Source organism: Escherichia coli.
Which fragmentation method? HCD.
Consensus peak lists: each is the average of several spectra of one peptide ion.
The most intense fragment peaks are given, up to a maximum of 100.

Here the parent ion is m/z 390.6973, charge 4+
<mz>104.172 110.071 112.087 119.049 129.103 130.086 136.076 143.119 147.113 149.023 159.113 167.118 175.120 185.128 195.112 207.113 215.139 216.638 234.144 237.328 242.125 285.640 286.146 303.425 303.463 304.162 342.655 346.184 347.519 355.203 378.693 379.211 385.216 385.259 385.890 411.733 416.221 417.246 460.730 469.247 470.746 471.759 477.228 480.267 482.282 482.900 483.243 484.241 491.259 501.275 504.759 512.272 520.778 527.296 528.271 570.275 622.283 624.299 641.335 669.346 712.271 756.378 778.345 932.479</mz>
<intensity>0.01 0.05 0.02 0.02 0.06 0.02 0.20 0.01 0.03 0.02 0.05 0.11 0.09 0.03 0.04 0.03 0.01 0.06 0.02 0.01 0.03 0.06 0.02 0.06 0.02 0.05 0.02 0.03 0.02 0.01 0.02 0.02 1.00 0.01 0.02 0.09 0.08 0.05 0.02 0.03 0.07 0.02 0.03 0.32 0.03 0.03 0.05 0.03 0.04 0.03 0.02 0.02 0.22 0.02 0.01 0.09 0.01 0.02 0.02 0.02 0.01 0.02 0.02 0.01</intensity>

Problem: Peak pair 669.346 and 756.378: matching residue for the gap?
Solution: Gap 87.032: serine (S), residue mass 87.032.

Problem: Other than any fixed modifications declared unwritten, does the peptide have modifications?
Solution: None.

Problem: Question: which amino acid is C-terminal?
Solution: R, that is, arginine.

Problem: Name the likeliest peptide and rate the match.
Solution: LERQNYSVSHNGR
Conf.: secure

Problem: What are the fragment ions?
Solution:
110.071	imm H
112.087	imm R-NH3
136.076	imm Y
175.120	y1
215.139	a2
242.125	y4 2+
285.640	y5 2+
286.146	y5 2+ isotope
346.184	y3
378.693	y7 2+
482.900	y12 3+
483.243	y4
527.296	b4
570.275	y5
641.335	b5
669.346	y6
756.378	y7

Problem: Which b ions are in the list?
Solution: b4 and b5.